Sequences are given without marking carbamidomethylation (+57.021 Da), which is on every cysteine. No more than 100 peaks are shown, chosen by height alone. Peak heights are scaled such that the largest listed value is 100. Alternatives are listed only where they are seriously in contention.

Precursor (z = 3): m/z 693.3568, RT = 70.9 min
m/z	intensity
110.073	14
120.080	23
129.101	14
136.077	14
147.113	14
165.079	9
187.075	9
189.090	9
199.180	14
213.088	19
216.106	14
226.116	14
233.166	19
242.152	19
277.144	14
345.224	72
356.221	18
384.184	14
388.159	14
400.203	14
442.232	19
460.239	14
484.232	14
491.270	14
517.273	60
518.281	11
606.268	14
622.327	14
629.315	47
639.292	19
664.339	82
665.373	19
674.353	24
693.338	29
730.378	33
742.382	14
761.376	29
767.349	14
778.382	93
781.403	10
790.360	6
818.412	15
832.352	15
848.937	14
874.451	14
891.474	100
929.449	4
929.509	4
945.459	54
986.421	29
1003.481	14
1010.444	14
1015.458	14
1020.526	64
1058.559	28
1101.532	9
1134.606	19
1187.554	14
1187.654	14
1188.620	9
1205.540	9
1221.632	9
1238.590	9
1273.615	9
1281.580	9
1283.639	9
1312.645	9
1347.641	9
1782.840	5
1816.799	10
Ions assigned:
F immonium 120.080
internal-QL 242.152
y3 345.224
internal-LEI 356.221
b4-17 384.184
b8-18^2 400.203
y5 517.273
y5 iso1 518.281
y11-18^2 622.327
b6 629.315
y6 664.339
b7 730.378
y7 778.382
b14^2 781.403
y8-17 874.451
y8 891.474
b9 945.459
y9-17 1003.481
y9 1020.526
b10 1058.559
b12-17 1283.639
Putative peptide: KSANDITSQLEINFGDLGR, very high
PTMs: none
Molecular formula: C88H144N26O32
Precursor mass error: +2.2 ppm
Cleavages seen: 9 of 18
Observed mass: 2077.049 Da

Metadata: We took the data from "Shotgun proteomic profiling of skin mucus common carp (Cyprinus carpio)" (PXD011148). The sample material stems from Cyprinus carpio. The study examines how common carp skin mucus proteins change after exposure to the ciliate parasite Ichthyophthirius multifiliis. Fish were exposed by cohabitation with naturally infected gourami, and their skin mucus was sampled at 1 and 9 days post-exposure, alongside non-exposed controls (3 fish per group). Recorded for this sample: material: skin mucus; treatment: Ichthyophthirius multifiliis exposure by cohabitation; time: 9 days post-exposure; group: exposed 9 days. The protease here was trypsin. The peptides were measured on TripleTOF 5600.